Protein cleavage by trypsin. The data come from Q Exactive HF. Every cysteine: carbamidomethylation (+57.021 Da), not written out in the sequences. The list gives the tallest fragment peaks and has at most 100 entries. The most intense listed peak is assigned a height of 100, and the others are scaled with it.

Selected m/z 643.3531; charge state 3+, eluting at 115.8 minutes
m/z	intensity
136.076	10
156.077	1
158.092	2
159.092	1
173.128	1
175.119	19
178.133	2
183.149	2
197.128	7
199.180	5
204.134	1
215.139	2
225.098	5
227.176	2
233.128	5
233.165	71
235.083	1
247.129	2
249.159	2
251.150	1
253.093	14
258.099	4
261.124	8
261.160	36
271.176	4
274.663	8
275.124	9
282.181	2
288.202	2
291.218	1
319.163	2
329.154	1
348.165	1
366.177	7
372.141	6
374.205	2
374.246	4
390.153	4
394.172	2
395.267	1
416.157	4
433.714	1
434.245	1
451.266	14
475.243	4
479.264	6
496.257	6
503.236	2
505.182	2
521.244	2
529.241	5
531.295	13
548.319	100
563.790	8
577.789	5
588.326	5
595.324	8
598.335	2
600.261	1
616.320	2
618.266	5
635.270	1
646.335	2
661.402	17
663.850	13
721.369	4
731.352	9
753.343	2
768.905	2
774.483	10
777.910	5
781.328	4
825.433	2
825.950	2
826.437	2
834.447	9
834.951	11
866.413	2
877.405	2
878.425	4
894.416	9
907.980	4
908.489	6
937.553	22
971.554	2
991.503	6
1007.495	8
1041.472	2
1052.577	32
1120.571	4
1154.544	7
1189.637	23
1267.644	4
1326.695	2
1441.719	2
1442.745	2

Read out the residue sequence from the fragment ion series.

For precursor m/z 643.3531 and charge 3+: neutral mass 1927.037 Da.

Here is the y series, read from the C-terminus and starting from water plus a proton (19.018):
y1 175.119: +156.101 = R
y2 288.202: +113.083 = L/I
y3 451.266: +163.064 = Y
y4 548.319: +97.053 = P
y5 661.402: +113.083 = L/I
y6 774.483: +113.081 = L/I
y7 937.553: +163.070 = Y
y8 1052.577: +115.024 = D
y9 1189.637: +137.060 = H
y10 1326.695: +137.058 = H
y11 1441.719: +115.024 = D
Between the last y ion and the whole peptide (MH+): 486.33 = a stretch that the mass alone does not identify

Stepping through the b ions from the N-terminus, beginning from a proton (1.007):
b2 261.160: +260.153 = a mass that would fit F + L/I
b3 374.246: +113.086 = L/I
b 991.503: +617.257 = a stretch that the mass alone does not identify
b 1267.644: +276.141 = a mass that would fit L/I + Y

Across the two ladders, b 374.246 to the complement of y 1441.719: 113.09 = L/I

From these steps alone: <260.153>LLDHHDYLLPYLR. I and L are not distinguished.

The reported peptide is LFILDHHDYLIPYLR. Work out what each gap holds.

260.153: LF, 260.152 by calculation
Total: 1927.036 Da calculated, 1927.037 Da from the precursor.

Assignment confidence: 99%
Annotated peaks: 136.08 = imm(Y) | 158.09 = y1-17 | 175.12 = y1 | 199.18 = IL-28 internal | 225.10 = DH-28 internal | 227.18 = IL internal | 233.13 = PY-28 internal | 233.17 = a2 | 247.13 = HH-28 internal | 253.09 = DH internal | 261.12 = PY internal | 261.16 = b2 | 271.18 = y2-17 | 274.66 = y4(2+) | 275.12 = HH internal | 288.20 = y2 | 366.18 = LDH internal | 374.21 = IPY internal | 374.25 = b3 | 390.15 = DHH internal | 416.16 = HDY internal | 434.25 = y3-17 | 451.27 = y3 | 479.26 = ILDH internal | 496.26 = b8(2+) | 503.24 = LDHH internal | 505.18 = DHHD internal | 529.24 = HDYL internal | 531.30 = y4-17 | 548.32 = y4 | 577.79 = b9(2+) | 595.32 = y9(2+) | 661.40 = y5 | 663.85 = y10(2+) | 721.37 = y11(2+) | 768.91 = y12-18(2+) | 774.48 = y6 | 777.91 = y12(2+) | 825.43 = y13-18(2+) | 834.45 = y13(2+) | 834.95 = y13(2+) 13C | 907.98 = y14(2+) | 908.49 = y14(2+) 13C | 937.55 = y7 | 991.50 = b8 | 1052.58 = y8 | 1154.54 = b9 | 1189.64 = y9 | 1267.64 = b10 | 1326.70 = y10 | 1441.72 = y11